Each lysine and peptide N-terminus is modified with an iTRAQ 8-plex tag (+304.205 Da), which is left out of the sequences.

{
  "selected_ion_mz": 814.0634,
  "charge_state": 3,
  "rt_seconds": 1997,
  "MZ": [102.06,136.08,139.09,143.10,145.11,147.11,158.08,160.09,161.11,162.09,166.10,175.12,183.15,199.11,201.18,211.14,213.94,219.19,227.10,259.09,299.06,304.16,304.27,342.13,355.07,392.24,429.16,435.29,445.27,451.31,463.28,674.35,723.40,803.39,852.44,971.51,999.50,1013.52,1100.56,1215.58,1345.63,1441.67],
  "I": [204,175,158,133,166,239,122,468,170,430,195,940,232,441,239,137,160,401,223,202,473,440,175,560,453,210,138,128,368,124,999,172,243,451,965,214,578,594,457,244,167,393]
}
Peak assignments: 175.12 [y1] | 304.16 [y2] | 674.35 [y5] | 803.39 [y6] | 1013.52 [y8] | 1100.56 [y9] | 1215.58 [y10] | 1441.67 [y12] | 392.24 [b1] | 463.28 [b2] | 723.40 [b4] | 852.44 [b5] | 999.50 [b6] | 445.27 [b2-H2O] | 435.29 [a2] | 971.51 [a6] | 183.15 [int PI-CO] | 199.11 [int PE-CO] | 211.14 [int PI] | 227.10 [int PE] | 259.09 [int EE] | 342.13 [int PED] | 429.16 [int PEDS] | 102.06 [imm. E] | 136.08 [imm. Y]
Proposed sequence: SAPYEFPEDSPIEQLEER
Confidence: secure
Other contenders: none in contention
Error: -2.7 ppm
Bonds covered: 12 of 17
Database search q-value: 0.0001
Precursor neutral mass: 2439.168 Da

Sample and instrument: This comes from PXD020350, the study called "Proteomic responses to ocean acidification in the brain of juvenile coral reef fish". Taxonomy: Acanthochromis polyacanthus. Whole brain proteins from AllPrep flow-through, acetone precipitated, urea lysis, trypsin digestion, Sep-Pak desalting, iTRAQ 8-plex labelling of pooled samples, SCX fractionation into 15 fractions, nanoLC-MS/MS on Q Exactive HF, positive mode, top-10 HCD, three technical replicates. The sample: material: whole brain; time: juvenile, 5 weeks old; extract: protein, tryptic peptides, SCX fractionated; mixed channels: control and elevated CO2 (short-term, long-term, inter-generational) for sensitive and tolerant parental phenotypes. Digestion protease: trypsin. The instrument was Q Exactive HF.